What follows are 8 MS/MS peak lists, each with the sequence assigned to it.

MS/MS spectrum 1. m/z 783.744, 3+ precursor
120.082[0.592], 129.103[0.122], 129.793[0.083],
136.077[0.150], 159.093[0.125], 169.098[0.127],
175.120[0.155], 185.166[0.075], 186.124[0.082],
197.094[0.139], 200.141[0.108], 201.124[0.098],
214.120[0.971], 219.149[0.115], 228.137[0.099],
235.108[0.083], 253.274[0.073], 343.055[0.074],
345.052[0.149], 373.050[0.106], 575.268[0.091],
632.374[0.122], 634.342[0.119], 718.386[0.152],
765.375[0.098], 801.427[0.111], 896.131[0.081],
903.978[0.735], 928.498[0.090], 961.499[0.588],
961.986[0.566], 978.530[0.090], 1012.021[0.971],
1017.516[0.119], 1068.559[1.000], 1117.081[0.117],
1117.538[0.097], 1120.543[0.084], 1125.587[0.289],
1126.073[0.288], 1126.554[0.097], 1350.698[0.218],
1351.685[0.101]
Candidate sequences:
1. VNLTDSNVRPLEVFMC[Carbamidomethyl]SIVR: 90%
Peak annotations: 1068.56 is y18(2+); 1012.02 is y17(2+); 214.12 is b2; 903.98 is y15(2+); 120.08 is immonium F; 961.50 is y16(2+); 1125.59 is y19(2+); 1350.70 is y11; 175.12 is y1; 197.09 is b2-NH3; 634.34 is y5; 1117.08 is y19-NH3(2+); 200.14 is NL-CO internal; 228.14 is NL internal; 201.12 is SI internal; 765.38 is y6; 186.12 is a2

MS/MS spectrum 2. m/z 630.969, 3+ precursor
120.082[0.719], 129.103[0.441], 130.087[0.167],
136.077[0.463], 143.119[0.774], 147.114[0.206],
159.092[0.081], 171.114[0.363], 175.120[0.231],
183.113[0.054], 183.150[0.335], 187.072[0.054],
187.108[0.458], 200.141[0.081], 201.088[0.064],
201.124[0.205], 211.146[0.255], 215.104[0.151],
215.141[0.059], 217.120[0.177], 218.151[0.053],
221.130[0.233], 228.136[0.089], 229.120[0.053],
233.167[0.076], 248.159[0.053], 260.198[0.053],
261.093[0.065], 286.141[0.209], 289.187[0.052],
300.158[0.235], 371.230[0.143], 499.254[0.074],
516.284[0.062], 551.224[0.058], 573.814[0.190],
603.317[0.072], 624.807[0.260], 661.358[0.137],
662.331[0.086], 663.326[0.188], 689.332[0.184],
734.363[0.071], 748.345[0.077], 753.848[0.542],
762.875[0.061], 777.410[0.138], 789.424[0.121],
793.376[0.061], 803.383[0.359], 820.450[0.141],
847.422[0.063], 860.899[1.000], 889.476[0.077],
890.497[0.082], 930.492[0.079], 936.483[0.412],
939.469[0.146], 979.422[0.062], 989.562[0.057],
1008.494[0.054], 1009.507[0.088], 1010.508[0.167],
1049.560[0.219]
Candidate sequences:
1. GIDVEEIRGEIEESC[Carbamidomethyl]R: 99%
Peak annotations: 860.90 is y14(2+); 143.12 is a2; 753.85 is y12(2+); 171.11 is b2; 803.38 is y13(2+); 624.81 is y10(2+); 300.16 is GEI internal; 175.12 is y1; 286.14 is b3; 689.33 is y11(2+); 662.33 is b12-NH3(2+); 979.42 is y8; 551.22 is y4

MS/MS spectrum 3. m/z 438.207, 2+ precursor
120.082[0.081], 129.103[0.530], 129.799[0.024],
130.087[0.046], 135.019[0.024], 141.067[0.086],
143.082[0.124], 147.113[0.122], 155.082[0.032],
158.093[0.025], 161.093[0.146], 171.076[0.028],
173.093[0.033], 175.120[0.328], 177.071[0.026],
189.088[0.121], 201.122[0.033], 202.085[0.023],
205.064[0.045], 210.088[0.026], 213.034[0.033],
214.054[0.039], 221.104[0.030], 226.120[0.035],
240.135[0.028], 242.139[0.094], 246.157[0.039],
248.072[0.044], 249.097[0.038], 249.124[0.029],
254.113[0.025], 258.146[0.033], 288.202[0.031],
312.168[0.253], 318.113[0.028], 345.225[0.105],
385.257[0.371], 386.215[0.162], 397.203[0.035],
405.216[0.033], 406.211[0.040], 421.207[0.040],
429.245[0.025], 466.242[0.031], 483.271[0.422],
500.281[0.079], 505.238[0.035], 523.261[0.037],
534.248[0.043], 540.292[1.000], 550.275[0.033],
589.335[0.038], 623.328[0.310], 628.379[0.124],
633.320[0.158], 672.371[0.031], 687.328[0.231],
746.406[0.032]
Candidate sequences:
1. STM[Oxidation]GPPNR: 99%
Peak annotations: 540.29 is y5; 483.27 is y4; 175.12 is y1; 623.33 is y6-CH4SO; 687.33 is y6; 386.22 is y3; 161.09 is a2; 189.09 is b2; 242.14 is y4(2+); 205.06 is M[Oxidation]G internal; 406.21 is precursor-CH4SO(2+); 523.26 is y5-NH3; 155.08 is GP internal; 466.24 is y4-NH3; 171.08 is b2-H2O; 318.11 is b3-H2O; 177.07 is M[Oxidation]G-CO internal; 158.09 is y1-NH3

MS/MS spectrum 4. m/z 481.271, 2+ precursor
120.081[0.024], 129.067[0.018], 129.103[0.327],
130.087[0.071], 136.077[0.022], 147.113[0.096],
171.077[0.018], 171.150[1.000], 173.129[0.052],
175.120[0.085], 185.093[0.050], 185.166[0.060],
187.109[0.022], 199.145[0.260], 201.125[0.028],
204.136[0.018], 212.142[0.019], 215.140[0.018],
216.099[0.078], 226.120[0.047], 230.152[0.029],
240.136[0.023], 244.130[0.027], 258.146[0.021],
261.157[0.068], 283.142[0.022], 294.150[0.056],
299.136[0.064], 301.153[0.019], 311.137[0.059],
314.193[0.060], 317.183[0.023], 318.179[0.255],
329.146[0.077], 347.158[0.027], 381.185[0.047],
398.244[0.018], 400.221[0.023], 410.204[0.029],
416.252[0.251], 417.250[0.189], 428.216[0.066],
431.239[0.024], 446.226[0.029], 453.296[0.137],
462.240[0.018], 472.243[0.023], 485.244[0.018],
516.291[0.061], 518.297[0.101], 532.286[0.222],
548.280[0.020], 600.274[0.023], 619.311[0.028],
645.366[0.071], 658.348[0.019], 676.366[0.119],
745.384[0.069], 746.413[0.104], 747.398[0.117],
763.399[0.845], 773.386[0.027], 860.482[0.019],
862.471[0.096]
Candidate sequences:
1. VVSGTTVGNK: 99%
Peak annotations: 171.15 is a2; 763.40 is y8; 129.10 is y1-H2O; 199.15 is b2; 318.18 is y3; 417.25 is y4; 676.37 is y7; 518.30 is y5; 147.11 is y1; 862.47 is y9; 130.09 is y1-NH3; 745.38 is y8-H2O; 261.16 is y2; 173.13 is TV-CO internal; 201.13 is TV internal; 347.16 is SGTT internal; 244.13 is y2-NH3; 400.22 is y4-NH3; 240.14 is TVG-H2O internal; 187.11 is VS internal; 258.15 is TVG internal; 301.15 is y3-NH3

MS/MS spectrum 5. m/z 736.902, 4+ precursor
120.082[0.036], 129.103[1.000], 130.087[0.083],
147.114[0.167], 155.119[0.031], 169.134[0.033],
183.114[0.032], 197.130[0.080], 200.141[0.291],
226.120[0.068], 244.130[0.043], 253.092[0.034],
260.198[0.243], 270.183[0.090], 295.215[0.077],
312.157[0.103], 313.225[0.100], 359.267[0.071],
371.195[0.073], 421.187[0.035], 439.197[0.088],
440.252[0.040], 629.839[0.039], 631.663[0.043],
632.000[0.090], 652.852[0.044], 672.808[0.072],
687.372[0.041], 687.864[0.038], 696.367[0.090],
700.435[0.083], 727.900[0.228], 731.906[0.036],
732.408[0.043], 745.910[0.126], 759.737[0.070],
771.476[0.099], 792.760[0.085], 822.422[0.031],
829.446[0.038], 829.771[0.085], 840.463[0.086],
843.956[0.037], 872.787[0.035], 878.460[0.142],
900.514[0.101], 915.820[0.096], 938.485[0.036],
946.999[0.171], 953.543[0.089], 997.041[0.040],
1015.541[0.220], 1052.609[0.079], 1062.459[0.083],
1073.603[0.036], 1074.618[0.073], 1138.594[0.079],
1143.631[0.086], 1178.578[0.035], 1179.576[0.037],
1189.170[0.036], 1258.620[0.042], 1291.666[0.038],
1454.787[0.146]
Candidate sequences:
1. AKLEQVGNLVHDSVPVDKDEANNLVIK: 99%
Peak annotations: 129.10 is y1-H2O; 200.14 is b2; 260.20 is y2; 727.90 is y13(2+); 1015.54 is y9; 947.00 is y17(2+); 147.11 is y1; 1454.79 is y13; 878.46 is y16(2+); 745.91 is b14(2+); 312.16 is PVD internal; 900.51 is y8; 313.23 is b3; 771.48 is y7; 915.82 is y25(3+); 696.37 is b13(2+); 632.00 is y17(3+)+i; 953.54 is b9; 439.20 is VHDS internal; 840.46 is b8; 1143.63 is y10; 700.44 is y6; 130.09 is y1-NH3; 197.13 is VP internal; 1138.59 is y21(2+); 1052.61 is b10; 295.22 is b3-H2O; 371.20 is LEQ internal; 359.27 is y3; 652.85 is b12(2+); 732.41 is precursor-H2O(4+); 244.13 is DK internal; 631.66 is y17(3+); 687.37 is b13-H2O(2+); 440.25 is PVDK internal; 629.84 is y11(2+); 687.86 is b13-NH3(2+); 843.96 is b16(2+); 938.49 is y17-NH3(2+); 253.09 is HD internal; 169.13 is VP-CO internal; 183.11 is b2-NH3

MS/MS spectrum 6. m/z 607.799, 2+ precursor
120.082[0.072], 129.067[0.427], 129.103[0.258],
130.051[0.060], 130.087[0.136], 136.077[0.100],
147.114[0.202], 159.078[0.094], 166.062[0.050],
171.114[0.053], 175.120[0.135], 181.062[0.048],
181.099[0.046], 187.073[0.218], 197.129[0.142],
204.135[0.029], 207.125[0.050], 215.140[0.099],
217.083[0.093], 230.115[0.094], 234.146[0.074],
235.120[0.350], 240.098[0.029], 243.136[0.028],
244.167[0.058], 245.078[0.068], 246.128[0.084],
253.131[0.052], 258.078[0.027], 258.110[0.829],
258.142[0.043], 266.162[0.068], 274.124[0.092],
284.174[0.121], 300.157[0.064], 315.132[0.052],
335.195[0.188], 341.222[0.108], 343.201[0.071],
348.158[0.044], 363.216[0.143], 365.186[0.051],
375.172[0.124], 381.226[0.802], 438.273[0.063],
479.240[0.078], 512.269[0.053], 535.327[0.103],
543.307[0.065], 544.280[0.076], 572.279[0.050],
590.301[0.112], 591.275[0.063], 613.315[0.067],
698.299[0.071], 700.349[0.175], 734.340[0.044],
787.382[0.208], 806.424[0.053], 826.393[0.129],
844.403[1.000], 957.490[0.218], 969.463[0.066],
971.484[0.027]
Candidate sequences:
1. AGEIGSSTMPHK: 99%
Peak annotations: 844.40 is y8; 258.11 is b3; 381.23 is y3; 129.07 is b2; 235.12 is PH internal; 129.10 is y1-H2O; 957.49 is y9; 187.07 is GE internal; 787.38 is y7; 147.11 is y1; 700.35 is y6; 363.22 is y3-H2O; 130.09 is y1-NH3; 826.39 is y8-H2O; 284.17 is y2; 215.14 is EI-CO internal; 230.12 is a3; 159.08 is GE-CO internal; 266.16 is y2-H2O; 613.32 is y5; 300.16 is GEI internal; 171.11 is IG internal; 512.27 is y4; 572.28 is y11(2+); 207.13 is PH-CO internal; 240.10 is b3-H2O; 243.14 is EI internal

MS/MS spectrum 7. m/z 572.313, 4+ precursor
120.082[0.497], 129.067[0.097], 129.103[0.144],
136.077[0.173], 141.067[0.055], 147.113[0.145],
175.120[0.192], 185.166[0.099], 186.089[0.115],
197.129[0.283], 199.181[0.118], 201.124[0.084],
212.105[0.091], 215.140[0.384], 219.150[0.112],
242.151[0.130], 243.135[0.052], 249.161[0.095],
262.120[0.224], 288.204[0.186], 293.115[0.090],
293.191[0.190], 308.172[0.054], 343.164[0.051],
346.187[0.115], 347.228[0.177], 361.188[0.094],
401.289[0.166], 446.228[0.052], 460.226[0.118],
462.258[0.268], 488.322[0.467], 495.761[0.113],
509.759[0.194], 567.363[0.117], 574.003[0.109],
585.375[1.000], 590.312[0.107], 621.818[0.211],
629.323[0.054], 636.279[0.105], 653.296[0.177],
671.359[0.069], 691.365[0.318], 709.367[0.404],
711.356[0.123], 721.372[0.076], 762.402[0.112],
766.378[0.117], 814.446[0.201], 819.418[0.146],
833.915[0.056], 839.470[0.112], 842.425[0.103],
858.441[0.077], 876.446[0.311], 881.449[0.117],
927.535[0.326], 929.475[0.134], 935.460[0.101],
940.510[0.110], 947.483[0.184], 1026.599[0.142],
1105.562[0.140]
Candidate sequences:
1. ELVDRNPELGHVLNDPSILR: 90%
Peak annotations: 585.38 is y5; 488.32 is y4; 709.37 is b6-H2O; 215.14 is a2; 927.54 is y8; 621.82 is b11-H2O(2+); 814.45 is y7; 175.12 is y1; 293.19 is y5(2+); 288.20 is y2; 401.29 is y3; 1026.60 is y9; 1105.56 is b10-H2O; 567.36 is y5-H2O; 842.43 is b15-H2O(2+); 935.46 is b8-H2O; 212.11 is NP internal; 201.12 is SI internal; 671.36 is b12-H2O(2+); 629.32 is b17(3+); 308.17 is LGH internal; 243.14 is b2; 343.16 is LND internal

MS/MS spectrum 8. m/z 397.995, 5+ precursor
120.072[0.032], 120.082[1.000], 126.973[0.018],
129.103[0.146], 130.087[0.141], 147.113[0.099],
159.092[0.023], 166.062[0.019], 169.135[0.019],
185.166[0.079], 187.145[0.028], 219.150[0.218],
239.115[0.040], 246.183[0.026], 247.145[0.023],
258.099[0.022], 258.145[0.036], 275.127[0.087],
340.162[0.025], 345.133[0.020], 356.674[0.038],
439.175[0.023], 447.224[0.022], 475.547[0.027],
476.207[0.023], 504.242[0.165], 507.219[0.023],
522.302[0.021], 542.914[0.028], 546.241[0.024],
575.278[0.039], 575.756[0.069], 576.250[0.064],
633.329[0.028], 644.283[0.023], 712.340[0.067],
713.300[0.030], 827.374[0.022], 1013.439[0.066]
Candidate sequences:
1. FVLTTHHHWDHAGGNEK: 99%
Peak annotations: 120.08 is immonium F; 219.15 is a2; 504.24 is y5; 129.10 is y1-H2O; 130.09 is y1-NH3; 147.11 is y1; 275.13 is HH internal; 575.76 is y10(2+); 712.34 is y7; 1013.44 is y9; 239.12 is TH internal; 575.28 is y6; 356.67 is y7(2+); 258.15 is y2-H2O; 542.91 is y14(3+); 475.55 is y12(3+); 340.16 is TTH internal; 507.22 is y9(2+); 247.15 is b2; 439.18 is HWD internal; 644.28 is y11(2+); 159.09 is immonium W; 447.22 is y4; 827.37 is y8

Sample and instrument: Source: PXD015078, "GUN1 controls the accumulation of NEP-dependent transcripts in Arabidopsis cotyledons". Species: Arabidopsis thaliana. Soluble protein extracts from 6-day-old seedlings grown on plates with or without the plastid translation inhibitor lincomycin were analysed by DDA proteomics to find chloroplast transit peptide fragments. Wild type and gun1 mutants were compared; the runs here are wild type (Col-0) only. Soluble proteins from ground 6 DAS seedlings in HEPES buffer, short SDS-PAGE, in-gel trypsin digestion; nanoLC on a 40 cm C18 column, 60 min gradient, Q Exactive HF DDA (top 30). The protease used was trypsin.